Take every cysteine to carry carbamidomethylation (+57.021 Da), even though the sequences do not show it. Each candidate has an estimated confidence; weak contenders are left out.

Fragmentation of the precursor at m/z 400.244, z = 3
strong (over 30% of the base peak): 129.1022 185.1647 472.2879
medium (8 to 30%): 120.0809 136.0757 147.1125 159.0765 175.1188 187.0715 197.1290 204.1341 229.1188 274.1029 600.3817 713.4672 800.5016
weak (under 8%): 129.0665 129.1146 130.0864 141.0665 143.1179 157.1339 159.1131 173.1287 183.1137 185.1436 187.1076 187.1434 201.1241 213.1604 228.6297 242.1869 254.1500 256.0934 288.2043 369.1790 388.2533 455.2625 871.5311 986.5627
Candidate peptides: {"VIDASLKPSIR": 0.99}
Chemical formula: C53H95N15O16; Theoretical neutral mass: 1197.7081 Da; Backbone bonds with an ion: 8 of 10; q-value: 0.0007; Observed mass: 1197.710 Da; Order taken from the database: V1-I2, P8-S9
Ions assigned:
m/z 185.1647: a2
m/z 472.2879: y4
m/z 175.1188: y1
m/z 600.3817: y5
m/z 159.0765: AS internal
m/z 187.0715: DA internal
m/z 274.1029: DAS internal
m/z 713.4672: y6
m/z 229.1188: ID internal
m/z 800.5016: y7
m/z 213.1604: b2
m/z 288.2043: y2
m/z 201.1241: SL internal
m/z 256.0934: DAS-H2O internal
m/z 173.1287: SL-CO internal
m/z 242.1869: LK internal
m/z 455.2625: y4-NH3
m/z 986.5627: y9
m/z 129.1146: imm(R)
m/z 141.0665: AS-H2O internal
m/z 183.1137: SL-H2O internal
m/z 871.5311: y8

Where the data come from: The sample was digested using trypsin. Run on Q Exactive HF, fragmented with HCD.